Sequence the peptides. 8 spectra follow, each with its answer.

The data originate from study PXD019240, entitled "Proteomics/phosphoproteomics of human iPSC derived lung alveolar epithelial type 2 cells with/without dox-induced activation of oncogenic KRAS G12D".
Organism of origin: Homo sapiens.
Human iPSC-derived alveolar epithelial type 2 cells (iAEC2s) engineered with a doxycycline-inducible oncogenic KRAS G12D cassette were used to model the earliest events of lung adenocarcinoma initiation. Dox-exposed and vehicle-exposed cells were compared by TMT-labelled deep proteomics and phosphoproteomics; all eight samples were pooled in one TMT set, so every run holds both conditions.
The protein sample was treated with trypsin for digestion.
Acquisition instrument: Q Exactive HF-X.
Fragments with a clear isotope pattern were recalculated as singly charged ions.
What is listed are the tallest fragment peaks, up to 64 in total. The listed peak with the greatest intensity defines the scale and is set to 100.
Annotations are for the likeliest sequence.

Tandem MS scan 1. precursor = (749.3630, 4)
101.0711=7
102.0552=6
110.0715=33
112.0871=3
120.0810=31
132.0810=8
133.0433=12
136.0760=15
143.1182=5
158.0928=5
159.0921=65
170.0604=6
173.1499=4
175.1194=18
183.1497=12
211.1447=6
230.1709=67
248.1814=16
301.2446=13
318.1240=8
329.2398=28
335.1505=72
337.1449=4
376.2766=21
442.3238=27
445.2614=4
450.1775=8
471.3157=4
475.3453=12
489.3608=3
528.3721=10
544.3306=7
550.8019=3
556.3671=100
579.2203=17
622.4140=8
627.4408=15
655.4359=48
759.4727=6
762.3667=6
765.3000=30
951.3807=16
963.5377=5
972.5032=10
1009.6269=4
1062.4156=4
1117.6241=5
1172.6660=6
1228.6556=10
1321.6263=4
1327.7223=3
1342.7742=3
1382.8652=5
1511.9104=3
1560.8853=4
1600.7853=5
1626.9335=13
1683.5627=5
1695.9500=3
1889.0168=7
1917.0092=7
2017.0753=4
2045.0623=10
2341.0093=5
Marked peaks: 175.1194 is y1 +R; 335.1505 is y2 +C(+57.02); 450.1775 is y3 +D; 579.2203 is y4 +E; 765.3000 is y5 +W; 951.3807 is y6 +W; 329.2398 is b1 +(+229.16)-V; 442.3238 is b2 +L; 556.3671 is b3 +N; 655.4359 is b4 +V; 1382.8652 is b8; 1511.9104 is b9 +E; 1626.9335 is b10 +D; 158.0928 is y1-NH3; 318.1240 is y2-NH3; 1062.4156 is y7-NH3; 301.2446 is a1; 528.3721 is a3; 627.4408 is a4; 183.1497 is internal-PL-CO; 211.1447 is internal-PL; 762.3667 is internal-C(+57.02)K(+229.16)ED; 972.5032 is internal-PLC(+57.02)K(+229.16)ED; 101.0711 is immonium Q; 102.0552 is immonium E; 112.0871 is immonium R-NH3; 133.0433 is immonium C(cam); 159.0921 is immonium W; 230.1709 is intact tag
What it could be:
1) (+229.16)-VLNVPLC(+57.02)K(+229.16)EDC(+57.02)EQWWEDC(+57.02)R - 99%
Chemical formula: C124[13C]8H202N32[15N]2O39S3 | Cleavages seen: 13 of 18 | Precursor neutral mass: 2993.423 Da

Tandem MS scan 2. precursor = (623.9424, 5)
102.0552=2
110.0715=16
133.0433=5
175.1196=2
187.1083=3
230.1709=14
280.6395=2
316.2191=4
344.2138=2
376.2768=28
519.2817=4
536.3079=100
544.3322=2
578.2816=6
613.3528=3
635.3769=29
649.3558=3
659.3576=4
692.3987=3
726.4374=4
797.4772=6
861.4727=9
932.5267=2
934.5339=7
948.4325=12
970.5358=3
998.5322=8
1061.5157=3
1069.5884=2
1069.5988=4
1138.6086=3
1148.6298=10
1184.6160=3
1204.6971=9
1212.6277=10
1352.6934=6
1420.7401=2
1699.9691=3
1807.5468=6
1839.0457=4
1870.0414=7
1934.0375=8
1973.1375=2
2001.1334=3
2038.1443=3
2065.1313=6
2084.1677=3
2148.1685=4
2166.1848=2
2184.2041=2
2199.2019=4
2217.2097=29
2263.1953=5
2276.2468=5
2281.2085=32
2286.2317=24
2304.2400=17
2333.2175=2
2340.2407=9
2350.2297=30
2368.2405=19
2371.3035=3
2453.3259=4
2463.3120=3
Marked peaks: 376.2768 is y1 +K(+229.16); 536.3079 is y2 +C(+57.02); 635.3769 is y3 +V; 344.2138 is b1 +(+229.16)-N; 578.2816 is b3 +M(+15.99)S; 861.4727 is b6 +VIA; 998.5322 is b7 +H; 1212.6277 is b9 +VD; 2065.1313 is b15; 2166.1848 is b16 +T; 2281.2085 is b17 +D; 2368.2405 is b18 +S; 1184.6160 is b18²⁺; 519.2817 is y2-NH3; 613.3528 is b4-CH4SO; 726.4374 is b5-CH4SO; 797.4772 is b6-CH4SO; 934.5339 is b7-CH4SO; 1148.6298 is b9-CH4SO; 1699.9691 is b12-CH4SO; 1934.0375 is b14-H2O; 2001.1334 is b15-CH4SO; 2148.1685 is b16-H2O; 2217.2097 is b17-CH4SO; 2263.1953 is b17-H2O; 2304.2400 is b18-CH4SO; 2350.2297 is b18-H2O; 2463.3120 is b19-H2O; 316.2191 is a1; 970.5358 is a7; 2340.2407 is a18; 187.1083 is internal-SV; 110.0715 is immonium H; 133.0433 is immonium C(cam); 230.1709 is intact tag
What it could be:
1) (+229.16)-NM(+15.99)SVIAHVDHGK(+229.16)STLTDSLVC(+57.02)K(+229.16) - 99%
Chemical formula: C125[13C]12H230N33[15N]3O41S2 | Cleavages seen: 12 of 21 | Precursor neutral mass: 3114.676 Da

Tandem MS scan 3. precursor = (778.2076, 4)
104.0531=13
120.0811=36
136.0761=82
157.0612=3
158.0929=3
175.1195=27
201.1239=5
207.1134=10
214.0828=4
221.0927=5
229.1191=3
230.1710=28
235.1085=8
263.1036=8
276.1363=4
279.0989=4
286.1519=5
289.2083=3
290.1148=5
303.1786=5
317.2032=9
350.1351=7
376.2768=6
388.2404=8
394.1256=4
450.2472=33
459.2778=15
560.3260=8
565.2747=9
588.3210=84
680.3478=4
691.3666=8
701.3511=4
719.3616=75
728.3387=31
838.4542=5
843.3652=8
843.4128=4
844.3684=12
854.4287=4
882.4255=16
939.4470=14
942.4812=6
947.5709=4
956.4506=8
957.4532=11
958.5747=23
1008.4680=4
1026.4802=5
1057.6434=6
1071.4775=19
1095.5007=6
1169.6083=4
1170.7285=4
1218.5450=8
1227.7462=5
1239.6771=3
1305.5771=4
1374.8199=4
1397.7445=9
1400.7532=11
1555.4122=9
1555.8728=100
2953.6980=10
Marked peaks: 376.2768 is y1 +K(+229.16); 838.4542 is y5; 958.5747 is b4; 1057.6434 is b5 +V; 1170.7285 is b6 +L; 1227.7462 is b7 +G; 1374.8199 is b8 +F; 1555.4122 is precursor²⁺; 120.0811 is immonium F; 230.1710 is intact tag
What it could be:
1) (+229.16)-K(+229.16)QQDVLGFLEANK(+229.16)IGFEEK(+229.16) - 90%
Chemical formula: C131[13C]16H237N29[15N]4O39 | Cleavages seen: 7 of 18 | Precursor neutral mass: 3108.801 Da

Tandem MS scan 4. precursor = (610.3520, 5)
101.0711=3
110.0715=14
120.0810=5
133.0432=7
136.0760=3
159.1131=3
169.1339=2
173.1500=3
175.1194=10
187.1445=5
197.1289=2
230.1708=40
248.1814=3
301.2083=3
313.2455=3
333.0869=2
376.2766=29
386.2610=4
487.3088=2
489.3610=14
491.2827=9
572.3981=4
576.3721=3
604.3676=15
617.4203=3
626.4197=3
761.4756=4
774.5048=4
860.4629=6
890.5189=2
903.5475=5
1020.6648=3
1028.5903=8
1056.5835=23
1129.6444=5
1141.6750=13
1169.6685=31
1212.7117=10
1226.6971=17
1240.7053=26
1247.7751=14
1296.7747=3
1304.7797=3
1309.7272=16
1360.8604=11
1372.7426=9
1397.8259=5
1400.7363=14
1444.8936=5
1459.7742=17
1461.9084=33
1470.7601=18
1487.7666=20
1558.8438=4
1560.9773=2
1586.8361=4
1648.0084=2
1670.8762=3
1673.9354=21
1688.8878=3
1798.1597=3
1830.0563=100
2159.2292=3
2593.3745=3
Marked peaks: 376.2766 is y1 +K(+229.16); 489.3610 is y2 +L; 617.4203 is y3 +Q; 761.4756 is y5 +GS; 890.5189 is y6 +E; 1247.7751 is y7 +K(+229.16); 1360.8604 is y8 +I; 1461.9084 is y9 +T; 1560.9773 is y10 +V; 1648.0084 is y11 +S; 301.2083 is b1 +(+229.16)-A; 860.4629 is b6; 1056.5835 is b8 +PV; 1169.6685 is b9 +I; 1240.7053 is b10 +A; 1400.7363 is b11 +C(+57.02); 1487.7666 is b12 +S; 1586.8361 is b13 +V; 1444.8936 is y9-NH3; 1028.5903 is a8; 1141.6750 is a9; 1212.7117 is a10; 1372.7426 is a11; 1459.7742 is a12; 1558.8438 is a13; 169.1339 is internal-PV-CO; 197.1289 is internal-PV; 487.3088 is internal-K(+229.16)E; 572.3981 is internal-TIK(+229.16); 101.0711 is immonium Q; 133.0432 is immonium C(cam); 230.1708 is intact tag
What it could be:
1) (+229.16)-AC(+57.02)GVSRPVIAC(+57.02)SVTIK(+229.16)EGSQLK(+229.16) - 99%
Chemical formula: C123[13C]12H234N33[15N]3O38S2 | Cleavages seen: 15 of 21 | Precursor neutral mass: 3046.724 Da

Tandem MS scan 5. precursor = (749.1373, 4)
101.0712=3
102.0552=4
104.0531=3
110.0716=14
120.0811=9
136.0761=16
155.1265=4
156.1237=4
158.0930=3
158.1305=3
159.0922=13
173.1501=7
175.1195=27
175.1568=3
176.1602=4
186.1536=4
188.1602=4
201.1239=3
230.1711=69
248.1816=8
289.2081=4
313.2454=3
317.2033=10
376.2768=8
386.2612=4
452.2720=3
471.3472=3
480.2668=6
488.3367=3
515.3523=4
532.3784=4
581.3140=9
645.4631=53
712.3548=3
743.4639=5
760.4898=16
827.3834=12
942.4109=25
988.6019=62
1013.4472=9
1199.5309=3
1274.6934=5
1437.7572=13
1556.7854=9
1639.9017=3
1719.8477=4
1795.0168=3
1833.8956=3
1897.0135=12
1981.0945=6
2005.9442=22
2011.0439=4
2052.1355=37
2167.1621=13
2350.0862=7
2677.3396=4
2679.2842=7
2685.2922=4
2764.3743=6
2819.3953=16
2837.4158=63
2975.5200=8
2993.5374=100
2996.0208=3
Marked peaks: 175.1195 is y1 +R; 532.3784 is y2 +K(+229.16); 645.4631 is y3 +I; 760.4898 is y4 +D; 988.6019 is y6 +VE; 1274.6934 is y9 +NGD; 1437.7572 is y10 +Y; 1795.0168 is y11 +K(+229.16); 1981.0945 is y12 +W; 2052.1355 is y13 +A; 2167.1621 is y14 +D; 2677.3396 is y18; 317.2033 is b1 +(+229.16)-S; 480.2668 is b2 +Y; 581.3140 is b3 +T; 712.3548 is b4 +M; 827.3834 is b5 +D; 942.4109 is b6 +D; 1013.4472 is b7 +A; 1199.5309 is b8 +W; 1556.7854 is b9 +K(+229.16); 1719.8477 is b10 +Y; 1833.8956 is b11 +N; 2005.9442 is b13 +GD; 158.0930 is y1-NH3; 515.3523 is y2-NH3; 743.4639 is y4-NH3; 289.2081 is a1; 452.2720 is a2; 2993.5374 is precursor; 471.3472 is internal-IK(+229.16); 102.0552 is immonium E; 104.0531 is immonium M; 136.0761 is immonium Y; 159.0922 is immonium W; 230.1711 is intact tag
What it could be:
1) (+229.16)-SYTMDDAWK(+229.16)YNGDVEDIK(+229.16)R - 99%
Chemical formula: C124[13C]12H208N29[15N]3O41S | Cleavages seen: 16 of 18 | Precursor neutral mass: 2992.520 Da

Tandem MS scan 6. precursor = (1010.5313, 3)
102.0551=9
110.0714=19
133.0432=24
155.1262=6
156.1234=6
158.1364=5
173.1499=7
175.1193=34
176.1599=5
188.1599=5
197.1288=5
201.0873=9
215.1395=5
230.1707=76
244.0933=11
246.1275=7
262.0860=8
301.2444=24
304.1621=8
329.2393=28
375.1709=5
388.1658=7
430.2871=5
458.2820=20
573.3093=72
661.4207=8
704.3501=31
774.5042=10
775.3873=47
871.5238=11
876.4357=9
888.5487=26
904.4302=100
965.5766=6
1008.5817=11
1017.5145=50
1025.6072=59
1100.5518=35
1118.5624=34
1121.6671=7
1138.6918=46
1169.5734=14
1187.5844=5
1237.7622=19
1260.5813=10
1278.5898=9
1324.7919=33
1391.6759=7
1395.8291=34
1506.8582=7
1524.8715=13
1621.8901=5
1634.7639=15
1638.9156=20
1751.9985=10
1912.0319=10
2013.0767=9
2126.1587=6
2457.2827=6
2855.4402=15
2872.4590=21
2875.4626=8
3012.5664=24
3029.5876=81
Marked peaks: 175.1193 is y1 +R; 304.1621 is y2 +E; 661.4207 is y3 +K(+229.16); 774.5042 is y4 +L; 888.5487 is y5 +N; 1025.6072 is y6 +H; 1138.6918 is y7 +L; 1237.7622 is y8 +V; 1324.7919 is y9 +S; 1395.8291 is y10 +A; 1524.8715 is y11 +E; 1638.9156 is y12 +N; 1751.9985 is y13 +L; 1912.0319 is y14 +C(+57.02); 2013.0767 is y15 +T; 2126.1587 is y16 +L; 2457.2827 is y19 +MAE; 329.2393 is b1 +(+229.16)-V; 458.2820 is b2 +E; 573.3093 is b3 +D; 704.3501 is b4 +M; 775.3873 is b5 +A; 904.4302 is b6 +E; 1017.5145 is b7 +L; 1118.5624 is b8 +T; 1278.5898 is b9 +C(+57.02); 1391.6759 is b10 +L; 1634.7639 is b12 +NE; 871.5238 is y5-NH3; 1008.5817 is y6-NH3; 1121.6671 is y7-NH3; 1506.8582 is y11-H2O; 1621.8901 is y12-NH3; 1100.5518 is b8-H2O; 1260.5813 is b9-H2O; 301.2444 is a1; 430.2871 is a2; 876.4357 is a6; 3029.5876 is precursor; 197.1288 is internal-LT-H2O; 201.0873 is internal-AE; 215.1395 is internal-LT; 244.0933 is internal-NE; 262.0860 is internal-TC(+57.02); 375.1709 is internal-LTC(+57.02); 388.1658 is internal-C(+57.02)LN; 102.0551 is immonium E; 110.0714 is immonium H; 133.0432 is immonium C(cam); 230.1707 is intact tag
What it could be:
1) (+229.16)-VEDMAELTC(+57.02)LNEASVLHNLK(+229.16)ER - 99%
Chemical formula: C123[13C]8H219N33[15N]2O42S2 | Cleavages seen: 21 of 21 | Precursor neutral mass: 3028.572 Da

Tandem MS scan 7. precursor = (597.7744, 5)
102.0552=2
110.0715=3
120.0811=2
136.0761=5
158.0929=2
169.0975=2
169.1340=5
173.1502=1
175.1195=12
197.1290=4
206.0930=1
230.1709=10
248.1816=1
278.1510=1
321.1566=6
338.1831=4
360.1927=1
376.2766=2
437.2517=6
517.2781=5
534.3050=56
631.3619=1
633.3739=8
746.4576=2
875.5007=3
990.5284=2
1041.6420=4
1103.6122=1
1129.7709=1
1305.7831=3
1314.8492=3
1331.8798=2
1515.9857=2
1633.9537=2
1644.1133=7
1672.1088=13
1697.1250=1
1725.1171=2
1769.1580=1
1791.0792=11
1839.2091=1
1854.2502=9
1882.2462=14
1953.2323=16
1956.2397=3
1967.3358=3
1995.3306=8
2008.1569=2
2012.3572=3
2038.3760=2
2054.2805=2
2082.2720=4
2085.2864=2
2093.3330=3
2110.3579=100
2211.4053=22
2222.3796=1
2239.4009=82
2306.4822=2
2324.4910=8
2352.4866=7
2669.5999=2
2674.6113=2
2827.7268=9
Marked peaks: 175.1195 is y1 +R; 338.1831 is y2 +Y; 437.2517 is y3 +V; 534.3050 is y4 +P; 633.3739 is y5 +V; 746.4576 is y6 +I; 875.5007 is y7 +E; 990.5284 is y8 +D; 1103.6122 is y9 +L; 1129.7709 is b4; 1314.8492 is b6 +AN; 1672.1088 is b7 +K(+229.16); 1769.1580 is b8 +P; 1882.2462 is b9 +L; 1995.3306 is b10 +L; 2110.3579 is b11 +D; 2239.4009 is b12 +E; 2352.4866 is b13 +I; 158.0929 is y1-NH3; 321.1566 is y2-NH3; 517.2781 is y4-NH3; 2093.3330 is b11-NH3; 2222.3796 is b12-NH3; 1644.1133 is a7; 1854.2502 is a9; 1967.3358 is a10; 2211.4053 is a12; 2324.4910 is a13; 169.1340 is internal-VP-CO; 197.1290 is internal-VP; 360.1927 is internal-PVY; 102.0552 is immonium E; 136.0761 is immonium Y; 230.1709 is intact tag
What it could be:
1) (+229.16)-AK(+229.16)K(+229.16)NANK(+229.16)PLLDEIVPVYR - 99%
Chemical formula: C126[13C]16H238N30[15N]4O34 | Cleavages seen: 13 of 17 | Precursor neutral mass: 2983.836 Da

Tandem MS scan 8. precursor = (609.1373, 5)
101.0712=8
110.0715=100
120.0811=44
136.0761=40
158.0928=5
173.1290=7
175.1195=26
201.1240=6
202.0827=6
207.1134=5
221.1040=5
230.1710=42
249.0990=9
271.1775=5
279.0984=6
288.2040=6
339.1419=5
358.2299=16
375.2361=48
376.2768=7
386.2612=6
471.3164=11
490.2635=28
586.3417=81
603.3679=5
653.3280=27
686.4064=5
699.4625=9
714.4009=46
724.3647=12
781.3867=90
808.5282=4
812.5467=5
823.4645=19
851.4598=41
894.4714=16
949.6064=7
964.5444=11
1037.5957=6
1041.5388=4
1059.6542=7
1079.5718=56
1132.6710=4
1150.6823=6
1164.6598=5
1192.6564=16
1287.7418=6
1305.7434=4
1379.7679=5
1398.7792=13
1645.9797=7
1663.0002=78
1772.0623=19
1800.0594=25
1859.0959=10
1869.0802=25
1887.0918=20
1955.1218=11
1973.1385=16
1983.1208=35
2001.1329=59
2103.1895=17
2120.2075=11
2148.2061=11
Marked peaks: 175.1195 is y1 +R; 288.2040 is y2 +I; 375.2361 is y3 +S; 490.2635 is y4 +D; 653.3280 is y5 +Y; 724.3647 is y6 +A; 781.3867 is y7 +G; 894.4714 is y8 +L; 1041.5388 is y9 +F; 358.2299 is b1 +(+229.16)-Q; 471.3164 is b2 +L; 586.3417 is b3 +D; 714.4009 is b4 +Q; 851.4598 is b5 +H; 964.5444 is b6 +L; 1079.5718 is b7 +D; 1192.6564 is b8 +L; 1305.7434 is b9 +L; 1663.0002 is b10 +K(+229.16); 1800.0594 is b11 +H; 1887.0918 is b12 +S; 2001.1329 is b13 +N; 2148.2061 is b14 +F; 158.0928 is y1-NH3; 271.1775 is y2-NH3; 1287.7418 is b9-H2O; 1645.9797 is b10-NH3; 1869.0802 is b12-H2O; 1983.1208 is b13-H2O; 686.4064 is a4; 823.4645 is a5; 1164.6598 is a8; 1772.0623 is a11; 1859.0959 is a12; 1973.1385 is a13; 2120.2075 is a14; 173.1290 is internal-SI-CO; 201.1240 is internal-SI; 202.0827 is internal-SN; 279.0984 is internal-YD; 339.1419 is internal-HSN; 699.4625 is internal-DLLK(+229.16); 101.0712 is immonium Q; 110.0715 is immonium H; 120.0811 is immonium F; 136.0761 is immonium Y; 230.1710 is intact tag
What it could be:
1) (+229.16)-QLDQHLDLLK(+229.16)HSNFLGAYDSIR - 99%
Chemical formula: C131[13C]8H219N35[15N]2O39 | Cleavages seen: 21 of 21 | Precursor neutral mass: 3040.650 Da